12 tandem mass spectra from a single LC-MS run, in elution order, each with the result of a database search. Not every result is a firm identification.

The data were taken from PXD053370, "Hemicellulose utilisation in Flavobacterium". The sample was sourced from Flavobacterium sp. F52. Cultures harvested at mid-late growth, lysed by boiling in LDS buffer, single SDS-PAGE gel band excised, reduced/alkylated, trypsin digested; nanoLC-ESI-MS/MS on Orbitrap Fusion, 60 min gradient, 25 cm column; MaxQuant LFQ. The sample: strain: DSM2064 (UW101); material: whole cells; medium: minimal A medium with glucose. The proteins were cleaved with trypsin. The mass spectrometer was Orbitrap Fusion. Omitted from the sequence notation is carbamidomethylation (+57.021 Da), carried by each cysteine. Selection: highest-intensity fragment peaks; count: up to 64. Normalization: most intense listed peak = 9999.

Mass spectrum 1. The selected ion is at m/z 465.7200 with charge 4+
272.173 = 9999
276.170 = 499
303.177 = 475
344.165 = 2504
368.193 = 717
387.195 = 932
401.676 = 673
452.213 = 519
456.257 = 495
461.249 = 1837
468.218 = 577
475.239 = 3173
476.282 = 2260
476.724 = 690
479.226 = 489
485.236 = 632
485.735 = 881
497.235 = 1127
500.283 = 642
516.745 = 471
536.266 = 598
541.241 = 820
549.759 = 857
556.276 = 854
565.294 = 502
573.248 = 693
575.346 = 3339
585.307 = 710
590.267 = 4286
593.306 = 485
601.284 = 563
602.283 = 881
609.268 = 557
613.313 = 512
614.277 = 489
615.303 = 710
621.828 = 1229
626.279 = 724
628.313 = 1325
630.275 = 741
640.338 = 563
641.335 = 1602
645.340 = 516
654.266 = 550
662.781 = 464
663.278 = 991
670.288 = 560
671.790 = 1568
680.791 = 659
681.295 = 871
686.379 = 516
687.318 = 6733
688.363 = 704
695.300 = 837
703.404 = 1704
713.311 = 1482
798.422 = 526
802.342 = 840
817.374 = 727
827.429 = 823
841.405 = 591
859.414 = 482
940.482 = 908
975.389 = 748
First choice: EQKEESKQEEDIDPR, 0.90
Precursor mass error: -1.9 ppm
Order not fixed by the main ion series: E1-K7, Q8-E10, P14-R15
Peaks accounted for:
272.173  y2 +PR
387.195  y3 +D
500.283  y4 +I
615.303  y5 +D
859.414  b7
680.791  b11²⁺
556.276  y9-H2O²⁺
368.193  b3-H2O
497.235  b4-H2O
626.279  b5-H2O
713.311  b6-H2O
841.405  b7-H2O
485.236  b8-H2O²⁺
485.735  b8-NH3²⁺
549.759  b9-H2O²⁺
614.277  b10-H2O²⁺
671.790  b11-H2O²⁺
681.295  b11²⁺ 13C

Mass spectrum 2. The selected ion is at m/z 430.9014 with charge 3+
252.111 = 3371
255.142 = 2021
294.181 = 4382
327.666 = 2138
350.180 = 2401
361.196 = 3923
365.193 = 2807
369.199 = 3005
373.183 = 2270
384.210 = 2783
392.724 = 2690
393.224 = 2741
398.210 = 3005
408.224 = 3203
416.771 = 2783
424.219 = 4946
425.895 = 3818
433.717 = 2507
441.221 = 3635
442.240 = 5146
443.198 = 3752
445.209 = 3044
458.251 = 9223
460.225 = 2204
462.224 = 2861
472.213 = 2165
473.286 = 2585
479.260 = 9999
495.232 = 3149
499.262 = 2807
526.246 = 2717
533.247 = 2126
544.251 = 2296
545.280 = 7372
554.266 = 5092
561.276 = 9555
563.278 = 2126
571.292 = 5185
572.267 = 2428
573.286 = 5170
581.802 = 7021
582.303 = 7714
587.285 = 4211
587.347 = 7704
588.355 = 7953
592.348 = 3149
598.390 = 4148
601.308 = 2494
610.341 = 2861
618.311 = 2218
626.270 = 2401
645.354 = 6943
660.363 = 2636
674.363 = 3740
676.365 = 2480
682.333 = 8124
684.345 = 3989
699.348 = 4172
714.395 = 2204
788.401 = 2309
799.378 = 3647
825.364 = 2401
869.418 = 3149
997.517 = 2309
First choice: KNRGDQLANFK, 0.99
Precursor mass error: -1.3 ppm
Order not fixed by the main ion series: N2-D5, F10-K11
Peaks accounted for:
294.181  y2 +FK
408.224  y3 +N
479.260  y4 +A
592.348  y5 +L
581.802  y10²⁺
571.292  b5
699.348  b6 +Q
350.180  b6²⁺
442.240  b8²⁺ +LA
997.517  b9 +N
499.262  b9²⁺
573.286  y10-NH3²⁺
554.266  b5-NH3
682.333  b6-NH3
398.210  b7-NH3²⁺
443.198  internal NRGD
582.303  y10²⁺ 13C
Probable second peptide in the scan: GDKGHMQAPNHSPWR (4+, m/z 430.20): y2 361.196, y3 458.251, b5 495.232, y4 545.280, b6 626.270, b8 825.364

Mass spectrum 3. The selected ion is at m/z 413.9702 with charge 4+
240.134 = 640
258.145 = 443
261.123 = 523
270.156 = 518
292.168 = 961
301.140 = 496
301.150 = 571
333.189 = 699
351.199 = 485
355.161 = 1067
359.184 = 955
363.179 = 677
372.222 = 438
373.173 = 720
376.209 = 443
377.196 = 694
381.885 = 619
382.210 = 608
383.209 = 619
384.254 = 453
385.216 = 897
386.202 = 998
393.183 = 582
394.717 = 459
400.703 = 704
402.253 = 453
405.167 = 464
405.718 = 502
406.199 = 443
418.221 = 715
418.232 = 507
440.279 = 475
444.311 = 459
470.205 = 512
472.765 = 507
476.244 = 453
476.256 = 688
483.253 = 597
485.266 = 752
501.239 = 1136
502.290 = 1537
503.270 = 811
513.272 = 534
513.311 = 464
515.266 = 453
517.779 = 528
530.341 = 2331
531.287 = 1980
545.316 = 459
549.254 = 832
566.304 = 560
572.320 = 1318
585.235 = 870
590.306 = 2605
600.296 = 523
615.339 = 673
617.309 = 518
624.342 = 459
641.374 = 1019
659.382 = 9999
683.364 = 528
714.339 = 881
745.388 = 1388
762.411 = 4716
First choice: AEKDGVYKPYVQQK, 0.90
Precursor mass error: -3.2 ppm
Order not fixed by the main ion series: A1-G5, Y7-K8, V11-K14
Peaks accounted for:
502.290  y4
333.189  y5²⁺ +Y
762.411  y6 +P
501.239  b5
600.296  b6 +V
258.145  y2-NH3
385.216  y3-H2O
386.202  y3-NH3
485.266  y4-NH3
745.388  y6-NH3
373.173  b7-H2O²⁺
617.309  b11-NH3²⁺
301.150  internal KDG

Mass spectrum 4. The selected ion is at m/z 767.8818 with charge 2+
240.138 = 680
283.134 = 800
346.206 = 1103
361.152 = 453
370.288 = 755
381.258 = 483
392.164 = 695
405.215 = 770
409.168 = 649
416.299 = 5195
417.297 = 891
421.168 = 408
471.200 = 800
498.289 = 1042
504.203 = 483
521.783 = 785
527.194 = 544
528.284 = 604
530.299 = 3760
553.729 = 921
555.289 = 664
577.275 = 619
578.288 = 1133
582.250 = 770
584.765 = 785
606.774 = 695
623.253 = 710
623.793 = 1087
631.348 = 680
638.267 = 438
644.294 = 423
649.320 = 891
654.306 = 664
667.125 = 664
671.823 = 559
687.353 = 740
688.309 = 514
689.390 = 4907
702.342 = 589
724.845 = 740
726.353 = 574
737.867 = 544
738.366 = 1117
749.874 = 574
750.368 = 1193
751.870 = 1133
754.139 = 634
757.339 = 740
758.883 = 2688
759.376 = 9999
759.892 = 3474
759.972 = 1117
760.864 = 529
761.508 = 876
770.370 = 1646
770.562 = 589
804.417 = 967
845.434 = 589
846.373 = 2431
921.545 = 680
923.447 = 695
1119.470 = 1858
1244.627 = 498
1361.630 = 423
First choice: AAMSDRVDSADKLR, 0.90
Precursor mass error: -5.1 ppm
Order not fixed by the main ion series: A1-S4, R6-V7, S9-D11, K12-R14
Peaks accounted for:
416.299  y3 +KLR
689.390  y6 +SAD
804.417  y7 +D
530.299  y9²⁺ +RV
361.152  b4
846.373  b8
1119.470  b11 +SAD
521.783  y9-NH3²⁺
1244.627  y11-NH3
671.823  b13-H2O²⁺
758.883  precursor-H2O²⁺
759.376  precursor-NH3²⁺

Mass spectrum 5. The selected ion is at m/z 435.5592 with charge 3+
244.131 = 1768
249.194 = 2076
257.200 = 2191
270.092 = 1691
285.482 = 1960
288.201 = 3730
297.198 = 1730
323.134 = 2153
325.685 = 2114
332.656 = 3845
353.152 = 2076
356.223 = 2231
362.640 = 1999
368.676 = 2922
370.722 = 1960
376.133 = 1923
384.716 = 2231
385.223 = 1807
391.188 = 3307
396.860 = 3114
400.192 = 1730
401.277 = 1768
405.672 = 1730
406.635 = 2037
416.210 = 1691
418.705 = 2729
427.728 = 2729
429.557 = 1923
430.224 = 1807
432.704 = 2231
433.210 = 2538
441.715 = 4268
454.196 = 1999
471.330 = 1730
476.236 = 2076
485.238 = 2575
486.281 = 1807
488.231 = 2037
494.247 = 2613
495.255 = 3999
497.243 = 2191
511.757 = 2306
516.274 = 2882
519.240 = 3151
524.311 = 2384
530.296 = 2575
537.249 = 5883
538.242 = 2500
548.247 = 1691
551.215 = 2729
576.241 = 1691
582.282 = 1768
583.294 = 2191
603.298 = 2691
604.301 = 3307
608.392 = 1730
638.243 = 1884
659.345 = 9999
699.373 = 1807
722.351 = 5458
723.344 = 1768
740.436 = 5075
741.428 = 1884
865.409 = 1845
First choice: ENRHPFTLYK, 0.85
Precursor mass error: -8.8 ppm
Order not fixed by the main ion series: E1-R3, P5-F6, L8-K10
Peaks accounted for:
384.716  y6²⁺
400.192  b3 +ENR
537.249  b4 +H
391.188  b6²⁺ +PF
441.715  b7²⁺ +T
519.240  b4-H2O
432.704  b7-H2O²⁺
429.557  precursor-H2O³⁺

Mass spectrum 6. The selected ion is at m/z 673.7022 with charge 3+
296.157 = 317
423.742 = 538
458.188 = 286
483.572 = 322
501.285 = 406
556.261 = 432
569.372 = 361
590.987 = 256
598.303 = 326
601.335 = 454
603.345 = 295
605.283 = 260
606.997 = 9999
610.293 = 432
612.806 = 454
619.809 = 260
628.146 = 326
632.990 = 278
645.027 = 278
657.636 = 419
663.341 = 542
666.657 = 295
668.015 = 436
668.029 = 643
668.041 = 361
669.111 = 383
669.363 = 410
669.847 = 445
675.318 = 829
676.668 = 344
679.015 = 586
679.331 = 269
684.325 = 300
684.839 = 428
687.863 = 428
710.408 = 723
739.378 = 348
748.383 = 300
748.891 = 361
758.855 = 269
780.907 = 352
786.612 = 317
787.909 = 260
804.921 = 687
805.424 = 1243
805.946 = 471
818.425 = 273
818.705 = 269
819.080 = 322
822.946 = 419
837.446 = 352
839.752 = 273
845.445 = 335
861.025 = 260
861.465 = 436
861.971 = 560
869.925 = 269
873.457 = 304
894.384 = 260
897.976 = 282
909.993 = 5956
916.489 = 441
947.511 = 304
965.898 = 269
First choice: SLPLIKEEYKTDDNLIK, 0.90
Precursor mass error: -4.4 ppm
Order not fixed by the main ion series: S1-L2, E8-K10, T11-K17
Peaks accounted for:
818.425  y7
619.809  y10²⁺ +EYK
684.325  y11²⁺ +E
748.383  y12²⁺ +K
804.921  y13²⁺ +I
861.465  y14²⁺ +L
909.993  y15²⁺ +P
606.997  y15³⁺
601.335  b10²⁺
675.318  y11-H2O²⁺
739.378  y12-H2O²⁺
668.029  precursor-NH3³⁺
458.188  internal DDNL
710.408  internal PLIKEE
748.891  y12²⁺ 13C
805.424  y13²⁺ 13C
861.971  y14²⁺ 13C

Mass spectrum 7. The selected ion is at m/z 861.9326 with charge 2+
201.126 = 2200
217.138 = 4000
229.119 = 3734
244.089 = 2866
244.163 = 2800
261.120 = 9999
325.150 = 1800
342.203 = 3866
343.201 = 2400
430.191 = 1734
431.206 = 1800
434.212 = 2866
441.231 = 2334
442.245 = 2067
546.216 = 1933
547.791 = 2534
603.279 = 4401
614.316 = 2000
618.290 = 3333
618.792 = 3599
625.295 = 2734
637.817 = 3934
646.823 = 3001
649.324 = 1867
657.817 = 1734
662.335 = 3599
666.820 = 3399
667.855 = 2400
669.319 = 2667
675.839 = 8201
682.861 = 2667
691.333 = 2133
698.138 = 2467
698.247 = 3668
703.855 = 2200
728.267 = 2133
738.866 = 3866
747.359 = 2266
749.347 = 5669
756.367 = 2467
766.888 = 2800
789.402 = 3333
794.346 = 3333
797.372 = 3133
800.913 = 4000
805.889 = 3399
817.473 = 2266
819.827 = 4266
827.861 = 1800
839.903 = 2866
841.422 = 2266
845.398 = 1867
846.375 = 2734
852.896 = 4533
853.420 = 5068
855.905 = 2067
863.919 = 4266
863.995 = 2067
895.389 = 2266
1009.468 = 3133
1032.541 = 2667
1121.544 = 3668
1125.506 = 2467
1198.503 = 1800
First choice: DIIINSEAEHNLINQ, 0.90
Precursor mass error: -4.5 ppm
Order not fixed by the main ion series: D1-I2, I4-A8, E9-N11, N14-Q15
Peaks accounted for:
261.120  y2 +NQ
434.212  y7²⁺
691.333  y12²⁺
229.119  b2 +DI
342.203  b3 +I
618.792  b11²⁺
244.089  y2-NH3
738.866  y13-H2O²⁺
666.820  b12-NH3²⁺
201.126  a2
853.420  precursor-NH3²⁺

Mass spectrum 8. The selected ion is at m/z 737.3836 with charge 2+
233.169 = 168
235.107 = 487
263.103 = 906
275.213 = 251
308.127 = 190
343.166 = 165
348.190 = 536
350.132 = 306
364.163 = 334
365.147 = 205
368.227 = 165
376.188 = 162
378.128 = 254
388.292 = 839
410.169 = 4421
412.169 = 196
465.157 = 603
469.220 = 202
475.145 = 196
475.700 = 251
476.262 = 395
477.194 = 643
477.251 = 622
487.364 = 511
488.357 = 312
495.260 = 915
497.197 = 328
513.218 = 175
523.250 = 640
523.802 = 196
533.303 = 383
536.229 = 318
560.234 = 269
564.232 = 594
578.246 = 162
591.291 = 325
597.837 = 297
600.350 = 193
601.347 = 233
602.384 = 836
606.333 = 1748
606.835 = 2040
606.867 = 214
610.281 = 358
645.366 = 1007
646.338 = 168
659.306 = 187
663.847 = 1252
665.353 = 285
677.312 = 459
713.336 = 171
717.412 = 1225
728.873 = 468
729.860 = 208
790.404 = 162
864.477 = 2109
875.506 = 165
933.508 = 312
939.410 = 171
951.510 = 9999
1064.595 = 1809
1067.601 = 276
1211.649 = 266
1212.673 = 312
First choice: FDFISFDDVIKK, 0.50; FDFISFDDVLKK, 0.50
Leucine and isoleucine cannot be told apart here.
Peaks accounted for (first sequence):
275.213  y2 +KK
388.292  y3 +I
487.364  y4 +V
602.384  y5 +D
717.412  y6 +D
864.477  y7 +F
951.510  y8 +S
476.262  y8²⁺
1064.595  y9 +I
1211.649  y10 +F
606.333  y10²⁺
663.847  y11²⁺ +D
263.103  b2 +FD
410.169  b3 +F
523.250  b4 +I
610.281  b5 +S
933.508  y8-H2O
523.802  y9-H2O²⁺
235.107  a2
495.260  a4
728.873  precursor-NH3²⁺
348.190  internal FIS
350.132  internal SFD
376.188  internal DFI
378.128  internal FDD
465.157  internal SFDD
477.194  internal FDDV
606.835  y10²⁺ 13C

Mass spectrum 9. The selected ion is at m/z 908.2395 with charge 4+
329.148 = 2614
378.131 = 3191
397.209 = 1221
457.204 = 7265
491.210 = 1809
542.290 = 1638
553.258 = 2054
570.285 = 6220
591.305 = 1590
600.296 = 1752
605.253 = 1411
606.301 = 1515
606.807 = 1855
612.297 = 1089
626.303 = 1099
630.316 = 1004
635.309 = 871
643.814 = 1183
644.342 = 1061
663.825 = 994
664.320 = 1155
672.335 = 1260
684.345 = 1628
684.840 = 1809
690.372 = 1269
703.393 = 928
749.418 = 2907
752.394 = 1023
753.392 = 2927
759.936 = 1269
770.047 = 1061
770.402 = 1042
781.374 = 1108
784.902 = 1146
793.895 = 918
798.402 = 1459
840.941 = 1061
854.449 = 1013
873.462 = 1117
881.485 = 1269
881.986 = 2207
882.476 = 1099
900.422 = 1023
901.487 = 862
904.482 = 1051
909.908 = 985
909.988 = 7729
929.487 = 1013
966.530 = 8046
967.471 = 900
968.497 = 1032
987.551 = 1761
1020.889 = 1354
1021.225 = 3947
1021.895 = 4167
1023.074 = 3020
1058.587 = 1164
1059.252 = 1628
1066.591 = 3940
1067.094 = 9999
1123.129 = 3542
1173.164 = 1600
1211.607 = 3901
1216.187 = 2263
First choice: DVNQITVTDNVSVISIIGQDLSTFHKPYTALIK, 0.90
Precursor mass error: -1.7 ppm
Order not fixed by the main ion series: D1-N3, T6-V7, T8-V11, S12-V13, Q19-D20, S22-K33
Peaks accounted for:
703.393  y12²⁺
759.936  y13²⁺ +L
881.485  y15²⁺ +QD
909.988  y16²⁺ +G
966.530  y17²⁺ +I
1023.074  y18²⁺ +I
1066.591  y19²⁺ +S
1123.129  y20²⁺ +I
1216.187  y22²⁺ +SV
1020.889  y28³⁺
1058.587  y29³⁺ +I
329.148  b3 +DVN
457.204  b4 +Q
570.285  b5 +I
770.402  b7 +TV
901.487  y16-NH3²⁺
553.258  b5-NH3
752.394  b7-H2O
542.290  a5
881.986  y15²⁺ 13C
1021.225  y28³⁺ 13C

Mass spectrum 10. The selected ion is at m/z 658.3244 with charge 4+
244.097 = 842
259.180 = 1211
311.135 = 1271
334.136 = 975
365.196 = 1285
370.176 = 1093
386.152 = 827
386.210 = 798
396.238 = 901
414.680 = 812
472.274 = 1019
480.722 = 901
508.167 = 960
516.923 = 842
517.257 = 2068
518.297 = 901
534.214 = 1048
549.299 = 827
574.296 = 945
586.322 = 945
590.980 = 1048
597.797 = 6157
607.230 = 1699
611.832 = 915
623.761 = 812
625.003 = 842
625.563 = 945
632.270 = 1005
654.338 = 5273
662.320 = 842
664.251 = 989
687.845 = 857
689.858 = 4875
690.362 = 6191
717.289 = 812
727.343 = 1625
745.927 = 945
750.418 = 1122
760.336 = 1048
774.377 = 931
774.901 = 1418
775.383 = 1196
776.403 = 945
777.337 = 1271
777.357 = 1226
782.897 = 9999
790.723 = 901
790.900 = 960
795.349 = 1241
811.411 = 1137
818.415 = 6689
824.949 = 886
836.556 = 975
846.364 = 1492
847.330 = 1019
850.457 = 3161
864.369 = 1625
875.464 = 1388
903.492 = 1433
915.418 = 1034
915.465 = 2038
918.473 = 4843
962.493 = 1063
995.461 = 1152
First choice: GTSTYDGISIAWAIAEFLHEHPSK, 0.90
Precursor mass error: -4.9 ppm
Order not fixed by the main ion series: G1-I8, S9-I10, A15-K24
Peaks accounted for:
597.797  y10²⁺
654.338  y11²⁺ +I
689.858  y12²⁺ +A
782.897  y13²⁺ +W
818.415  y14²⁺ +A
918.473  y16²⁺ +SI
795.349  b8
995.461  b10 +SI
774.377  y13-NH3²⁺
607.230  b6-H2O
664.251  b7-H2O
777.337  b8-H2O
864.369  b9-H2O
690.362  y12²⁺ 13C

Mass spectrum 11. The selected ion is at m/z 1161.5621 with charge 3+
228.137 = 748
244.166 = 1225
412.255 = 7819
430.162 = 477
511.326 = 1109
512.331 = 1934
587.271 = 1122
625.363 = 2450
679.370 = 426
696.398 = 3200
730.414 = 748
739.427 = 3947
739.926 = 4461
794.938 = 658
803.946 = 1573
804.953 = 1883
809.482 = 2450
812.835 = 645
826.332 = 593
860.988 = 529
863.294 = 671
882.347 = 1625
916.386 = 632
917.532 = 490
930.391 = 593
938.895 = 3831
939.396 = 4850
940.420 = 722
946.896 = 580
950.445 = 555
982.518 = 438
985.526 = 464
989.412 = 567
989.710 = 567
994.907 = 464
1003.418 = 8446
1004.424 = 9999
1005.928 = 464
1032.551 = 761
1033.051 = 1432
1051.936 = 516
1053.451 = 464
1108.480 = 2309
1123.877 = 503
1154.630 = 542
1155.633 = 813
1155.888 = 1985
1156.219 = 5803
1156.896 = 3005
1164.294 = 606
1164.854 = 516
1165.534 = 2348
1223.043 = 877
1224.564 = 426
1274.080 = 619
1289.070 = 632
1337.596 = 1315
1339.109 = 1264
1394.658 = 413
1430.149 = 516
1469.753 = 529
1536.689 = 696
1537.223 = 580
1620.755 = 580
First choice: NNWMSDDWKNQTENIEPLLDMVIANVPAPK, 0.90
Precursor mass error: -0.0 ppm
Order not fixed by the main ion series: N1-D7, W8-Q11, T12-N14, D20-V22, P27-A28, P29-K30
Peaks accounted for:
244.166  y2 +PK
412.255  y4 +PA
511.326  y5 +V
625.363  y6 +N
696.398  y7 +A
809.482  y8 +I
1154.630  y11 +DMV
739.427  y14²⁺ +PLL
803.946  y15²⁺ +E
1032.551  y19²⁺
863.294  b7
882.347  b14²⁺
938.895  b15²⁺ +I
1003.418  b16²⁺ +E
1051.936  b17²⁺ +P
1108.480  b18²⁺ +L
1337.596  b22²⁺
679.370  y7-NH3
730.414  y14-H2O²⁺
794.938  y15-H2O²⁺
930.391  b15-NH3²⁺
994.907  b16-NH3²⁺
1155.888  precursor-NH3³⁺
739.926  y14²⁺ 13C
939.396  b15²⁺ 13C
1033.051  y19²⁺ 13C
1156.219  precursor-NH3³⁺ 13C

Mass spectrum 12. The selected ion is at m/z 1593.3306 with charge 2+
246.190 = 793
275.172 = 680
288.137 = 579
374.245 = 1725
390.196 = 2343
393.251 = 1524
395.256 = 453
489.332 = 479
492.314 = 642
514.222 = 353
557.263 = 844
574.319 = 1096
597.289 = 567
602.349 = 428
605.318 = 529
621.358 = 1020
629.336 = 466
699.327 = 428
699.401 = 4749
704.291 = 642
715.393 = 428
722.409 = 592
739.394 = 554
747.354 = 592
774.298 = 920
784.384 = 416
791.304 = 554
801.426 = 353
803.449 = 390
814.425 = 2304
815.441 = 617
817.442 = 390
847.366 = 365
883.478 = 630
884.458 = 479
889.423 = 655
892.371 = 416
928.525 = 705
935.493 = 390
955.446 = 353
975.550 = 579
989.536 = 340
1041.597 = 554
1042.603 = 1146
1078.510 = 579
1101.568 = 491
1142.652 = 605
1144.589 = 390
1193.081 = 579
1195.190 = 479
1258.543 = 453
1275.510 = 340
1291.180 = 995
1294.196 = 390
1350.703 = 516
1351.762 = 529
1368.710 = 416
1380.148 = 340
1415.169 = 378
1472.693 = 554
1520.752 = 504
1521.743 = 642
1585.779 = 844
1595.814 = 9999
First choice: SITVSSANEIVENFTLITTSENLTEVFVK, 0.60
Peaks accounted for:
393.251  y3 +FVK
492.314  y4 +V
621.358  y5 +E
722.409  y6 +T
889.423  b9
1101.568  b11 +IV
1350.703  y12-NH3